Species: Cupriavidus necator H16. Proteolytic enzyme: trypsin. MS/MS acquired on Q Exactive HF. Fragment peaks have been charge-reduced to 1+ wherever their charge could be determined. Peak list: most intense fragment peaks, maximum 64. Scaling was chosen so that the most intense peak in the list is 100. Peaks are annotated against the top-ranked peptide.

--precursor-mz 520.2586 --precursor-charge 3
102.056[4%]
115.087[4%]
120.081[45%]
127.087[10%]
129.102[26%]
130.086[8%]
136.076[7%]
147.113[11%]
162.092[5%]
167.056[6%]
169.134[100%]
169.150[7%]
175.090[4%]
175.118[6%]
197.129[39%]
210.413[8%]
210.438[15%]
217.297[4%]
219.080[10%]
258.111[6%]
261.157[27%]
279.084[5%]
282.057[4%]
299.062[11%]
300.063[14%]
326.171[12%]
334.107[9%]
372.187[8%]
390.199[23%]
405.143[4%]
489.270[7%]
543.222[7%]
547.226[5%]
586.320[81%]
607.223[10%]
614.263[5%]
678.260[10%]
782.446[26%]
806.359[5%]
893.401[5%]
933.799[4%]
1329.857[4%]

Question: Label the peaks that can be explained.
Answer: {"E immonium": 102.056, "y1-H2O+": 129.102, "y1-NH3+": 130.086, "y1+": 147.113, "b2+": 219.080, "int(ADA)": 258.111, "y3+": 261.157, "int(PVE)": 326.171, "y4-H2O+": 372.187, "y4+": 390.199, "y5+": 489.270, "b6-CH4SO+": 543.222, "y6+": 586.320, "b6+": 607.223, "b7-CH4SO+": 614.263, "b7+": 678.260, "y8+": 782.446}

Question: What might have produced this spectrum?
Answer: AM(+15.99)MADAAVPVPVEGGK
Reliability: 90%
Also possible: AMM(+15.99)ADAAVPVPVEGGK (prob. 10%)
These differ only in where the modification sits.